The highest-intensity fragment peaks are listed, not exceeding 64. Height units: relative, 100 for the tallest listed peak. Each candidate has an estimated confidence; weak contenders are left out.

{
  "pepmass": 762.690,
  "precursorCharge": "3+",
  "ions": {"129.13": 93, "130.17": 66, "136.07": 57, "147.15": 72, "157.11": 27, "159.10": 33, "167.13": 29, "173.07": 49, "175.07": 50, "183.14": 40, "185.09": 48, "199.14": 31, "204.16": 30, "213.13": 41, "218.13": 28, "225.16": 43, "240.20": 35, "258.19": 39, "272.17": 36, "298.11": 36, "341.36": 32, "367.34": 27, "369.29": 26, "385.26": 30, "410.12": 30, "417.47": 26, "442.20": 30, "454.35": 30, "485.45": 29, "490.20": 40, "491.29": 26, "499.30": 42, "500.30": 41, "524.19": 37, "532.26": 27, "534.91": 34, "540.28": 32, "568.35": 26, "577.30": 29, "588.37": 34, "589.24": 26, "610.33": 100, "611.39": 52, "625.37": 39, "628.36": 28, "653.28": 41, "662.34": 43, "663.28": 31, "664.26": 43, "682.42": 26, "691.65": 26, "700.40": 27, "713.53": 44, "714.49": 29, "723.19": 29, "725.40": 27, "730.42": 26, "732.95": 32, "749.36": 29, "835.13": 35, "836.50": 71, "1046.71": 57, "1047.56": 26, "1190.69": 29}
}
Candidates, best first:
1. SHS[Phospho]PVHASNVGSPLSSPLSSMK (prob. 90%)
Modified residues: phosphorylation on S3; Chemical formula: C93H153N28O35PS; Calculated monoisotopic mass: 2285.0511 Da; Matched intensity: 29%; Protein match: Mineralocorticoid receptor (Nr3c2, Q8VII8); Location: 248-269; Taxon: Mus musculus; Neutral mass: 2285.048 Da; Residues whose order the peaks leave open: S1-H2, S3-V5, A7-S8, P13-L14, P17-M21
Peak labels: y1-H2O 129.13; y1 147.15; b2 225.16; b11+++ 385.26; b8++ 442.20; b9++ 499.30; b11-H2O++ 568.35; b11++ 577.30; b5 588.37; y6 662.34; b6 725.40; precursor-H3PO4+++ 730.42; y7 749.36; y8 836.50; y10 1046.71; y10 isotope 1047.56; y12 1190.69

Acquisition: The sample is from Mus musculus. The measurements were made on Orbitrap Fusion Lumos. The fragment scans are low resolution (about ±0.5 m/z).